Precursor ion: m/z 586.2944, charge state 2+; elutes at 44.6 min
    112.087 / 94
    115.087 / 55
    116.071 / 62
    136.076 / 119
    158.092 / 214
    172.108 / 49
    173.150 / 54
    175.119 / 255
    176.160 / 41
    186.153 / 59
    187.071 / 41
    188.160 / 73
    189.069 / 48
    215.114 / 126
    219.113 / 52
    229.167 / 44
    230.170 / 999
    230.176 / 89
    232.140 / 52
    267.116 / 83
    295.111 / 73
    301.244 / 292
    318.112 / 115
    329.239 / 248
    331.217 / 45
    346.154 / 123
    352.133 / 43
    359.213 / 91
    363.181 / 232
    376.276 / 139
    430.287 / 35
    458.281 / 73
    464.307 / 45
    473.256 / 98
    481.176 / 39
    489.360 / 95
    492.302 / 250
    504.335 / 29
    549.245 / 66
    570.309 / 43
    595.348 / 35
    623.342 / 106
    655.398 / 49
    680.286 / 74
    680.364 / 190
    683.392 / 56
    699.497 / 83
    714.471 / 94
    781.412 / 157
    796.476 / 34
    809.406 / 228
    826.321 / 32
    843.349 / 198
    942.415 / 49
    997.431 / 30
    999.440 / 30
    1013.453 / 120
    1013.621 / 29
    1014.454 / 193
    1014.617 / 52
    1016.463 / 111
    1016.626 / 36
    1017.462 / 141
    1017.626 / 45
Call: [+229.1629]-VYMGEMGR
Confidence in the match: 99%
Competing matches: none in contention
Modified residues: a TMT 6/10/11-plex tag on the N-terminus; Theoretical neutral mass: 1170.5728 Da; Error: +1.2 ppm; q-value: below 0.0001; From protein: NADPH--cytochrome P450 reductase (POR, P16435); Protein's organism: Homo sapiens; Order taken from the database: none
Annotation: {"230.17": "whole tag", "301.24": "a1", "175.12": "y1", "492.30": "b2", "329.24": "b1", "363.18": "y3", "809.41": "b5", "158.09": "y1-NH3", "843.35": "y7", "680.36": "b4", "781.41": "a5", "215.11": "y2-NH3", "346.15": "y3-NH3", "136.08": "Y immonium", "318.11": "internal MGE", "623.34": "b3", "112.09": "R-NH3 immonium", "267.12": "internal YM-CO", "680.29": "y6", "295.11": "internal YM", "549.25": "y5", "232.14": "y2", "189.07": "internal MG", "464.31": "a2", "352.13": "internal YMG", "187.07": "internal GE", "481.18": "internal YMGE", "595.35": "a3", "826.32": "y7-NH3"}

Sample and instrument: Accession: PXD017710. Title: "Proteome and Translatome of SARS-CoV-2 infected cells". Source species: Homo sapiens. The sample: run type: fraction series; material: cells; fraction: 4. Proteins were proteolysed with trypsin. The mass spectrometer used was Q Exactive HF, with HCD as the fragmentation method.